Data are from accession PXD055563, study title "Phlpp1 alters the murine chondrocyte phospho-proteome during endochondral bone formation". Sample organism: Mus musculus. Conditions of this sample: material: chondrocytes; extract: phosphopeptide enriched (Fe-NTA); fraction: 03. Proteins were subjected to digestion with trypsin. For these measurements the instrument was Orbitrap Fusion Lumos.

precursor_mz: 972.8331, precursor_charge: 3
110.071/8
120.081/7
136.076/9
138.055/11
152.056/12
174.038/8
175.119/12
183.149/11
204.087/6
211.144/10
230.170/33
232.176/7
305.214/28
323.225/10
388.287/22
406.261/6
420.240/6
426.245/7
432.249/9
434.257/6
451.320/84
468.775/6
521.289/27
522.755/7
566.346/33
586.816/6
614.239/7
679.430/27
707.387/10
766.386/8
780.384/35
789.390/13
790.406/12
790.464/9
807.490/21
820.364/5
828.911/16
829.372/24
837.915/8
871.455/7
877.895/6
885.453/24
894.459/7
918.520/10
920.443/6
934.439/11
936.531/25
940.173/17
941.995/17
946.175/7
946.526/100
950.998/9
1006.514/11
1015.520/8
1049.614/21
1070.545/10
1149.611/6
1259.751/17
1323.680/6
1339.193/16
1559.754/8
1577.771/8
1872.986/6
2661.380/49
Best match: [+304.2071]-TDSVRT[+79.9663]PESEGNPLLEQLDK[+304.2071], firm
Modified residues: a TMTpro tag on the N-terminus, phosphorylation on T6 and a TMTpro tag on K20
Elemental formula: C109[13C]14H205N28[15N]4O46P
Precursor error: +0.0 ppm
Matched intensity: 67%
Bond coverage: 13 of 19
Protein match: Jun dimerization protein 2 (Jdp2, P97875)
Location: 143-162
Species: Mus musculus
Precursor neutral mass: 2915.477 Da
Residues the ladder does not order: S3-V4, P7-N12
Marked peaks:
946.526  b(6)-H3PO4
451.320  y(1)
780.384  b(12)-H3PO4²⁺
566.346  y(2)
305.214  tag ion
679.430  y(3)
521.289  b(2)
936.531  y(5)
885.453  b(14)-H3PO4²⁺
829.372  b(12)²⁺
1049.614  y(6)
807.490  y(4)
940.173  p-H3PO4³⁺
1259.751  y(8)
941.995  b(15)-H3PO4²⁺
828.911  b(13)-H3PO4²⁺
934.439  b(14)²⁺
1006.514  b(16)-H3PO4²⁺
183.149  int PL-CO
918.520  y(5)-H2O
211.144  int PL
1070.545  b(17)-H3PO4²⁺
707.387  b(4)
432.249  b(5)²⁺
790.464  y(4)-NH3
1559.754  b(12)-H3PO4
522.755  b(6)²⁺
614.239  int PESEGN
1872.986  y(14)
1149.611  y(18)-H3PO4²⁺
877.895  b(13)²⁺
406.261  b(1)
586.816  b(8)-H3PO4²⁺
820.364  b(12)-H2O²⁺